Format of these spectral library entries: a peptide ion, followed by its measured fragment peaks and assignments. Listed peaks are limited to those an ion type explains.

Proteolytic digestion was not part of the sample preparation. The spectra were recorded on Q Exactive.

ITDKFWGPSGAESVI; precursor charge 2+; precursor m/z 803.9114
159.092	28	W immonium
159.113	66	internal-SV-CO
187.108	59	internal-SV
187.144	54	a2
197.129	6	b2-H2O
199.071	15	internal-TD-H2O
215.139	40	b2
217.082	13	internal-TD
231.170	49	y2
242.114	7	internal-GPS
244.130	28	internal-DK
300.192	10	y3-H2O
313.150	8	internal-PSGA
327.167	9	internal-TDK-H2O
334.155	17	internal-FW
345.140	8	internal-SGAE
345.176	13	internal-TDK
391.178	9	internal-FWG
442.193	43	internal-PSGAE
458.261	33	b4
492.244	12	internal-TDKF
529.226	10	internal-PSGAES
536.267	10	b10-H2O²⁺
587.319	40	b5-H2O
605.329	67	b5
645.310	11	b12²⁺
662.345	13	y7
680.322	30	b13-NH3²⁺
759.384	12	y8
763.417	25	a6
791.408	100	b6
816.413	28	y9
831.413	12	b7-NH3
848.431	66	b7
1002.500	12	y10
1032.516	32	b9
1071.510	13	b10-H2O
1160.571	40	b11
1289.621	32	b12
1358.642	62	b13-H2O
1376.655	30	b13
1392.687	14	y13
Estimated probability: 99%

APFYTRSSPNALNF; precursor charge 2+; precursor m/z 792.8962
141.102	76	a2
166.086	9	y1
169.097	100	b2
263.103	46	y2-NH3
280.129	38	y2
283.141	16	internal-PNA
316.166	8	b3
552.762	10	b10-NH3²⁺
561.272	74	b10²⁺
596.791	35	b11²⁺
736.371	10	b6
910.440	37	b8
1093.544	13	a10
1121.538	37	b10
1164.576	52	a11
1192.582	49	b11
1252.600	12	y11-NH3
1277.669	72	a12
1305.661	49	b12
Estimated probability: 99%